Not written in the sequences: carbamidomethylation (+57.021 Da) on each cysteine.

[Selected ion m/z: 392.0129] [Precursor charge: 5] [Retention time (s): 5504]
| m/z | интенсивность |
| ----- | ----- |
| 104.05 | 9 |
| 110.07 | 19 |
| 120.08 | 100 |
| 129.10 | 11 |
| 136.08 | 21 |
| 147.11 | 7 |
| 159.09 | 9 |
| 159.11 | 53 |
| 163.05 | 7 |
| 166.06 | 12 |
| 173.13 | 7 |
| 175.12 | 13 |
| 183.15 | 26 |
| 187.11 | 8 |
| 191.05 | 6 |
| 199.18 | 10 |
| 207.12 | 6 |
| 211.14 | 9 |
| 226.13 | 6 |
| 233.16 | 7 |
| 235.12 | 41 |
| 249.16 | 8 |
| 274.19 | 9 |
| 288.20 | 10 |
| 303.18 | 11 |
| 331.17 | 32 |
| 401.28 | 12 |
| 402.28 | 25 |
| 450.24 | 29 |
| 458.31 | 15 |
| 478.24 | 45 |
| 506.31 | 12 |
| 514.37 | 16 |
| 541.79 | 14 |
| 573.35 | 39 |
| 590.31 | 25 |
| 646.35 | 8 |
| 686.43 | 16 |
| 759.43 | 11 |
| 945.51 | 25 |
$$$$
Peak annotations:
- 147.11: y1 +K
- 402.28: y3 +VR
- 646.35: y5 +ED
- 759.43: y6 +I
- 945.51: y7 +W
- 541.79: y8^2 +H
- 590.31: y9^2 +P
- 331.17: b3 +RSS
- 478.24: b4 +F
- 129.10: y1-H2O
- 226.13: b2-H2O
- 303.18: a3
- 450.24: a4
- 159.11: internal SV-CO
- 187.11: internal SV
- 207.12: internal PH-CO
- 235.12: internal PH
- 110.07: immonium H
- 120.08: immonium F
- 159.09: immonium W
Likeliest peptide: RSSFLSVPHWIEDVRK, 99%
Molecular formula: C89H138N26O24; Monoisotopic mass: 1955.0377 Da; Intensity explained: 65%; Cleavages seen: 9 of 15; Protein: Ras-related protein Rab-43 (RAB43, Q86YS6); Protein positions: 103-118; Taxon: Homo sapiens; Neutral mass: 1955.028 Da

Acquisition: The origin of the sample is Homo sapiens. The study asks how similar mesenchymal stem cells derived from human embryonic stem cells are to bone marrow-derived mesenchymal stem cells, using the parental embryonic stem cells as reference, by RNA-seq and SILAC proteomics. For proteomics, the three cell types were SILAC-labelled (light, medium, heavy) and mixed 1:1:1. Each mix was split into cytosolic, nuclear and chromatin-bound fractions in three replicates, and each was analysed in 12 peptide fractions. Recorded for this sample: material: cultured cells; method: SILAC triplex (light, medium, heavy), Q Exactive HCD DDA; mixed cell types: embryonic stem cells, embryonic stem cell-derived MSC, bone marrow-derived MSC; extract: cytosolic protein fraction; fraction: 12. Digestion was done with trypsin. Fragmentation used: HCD.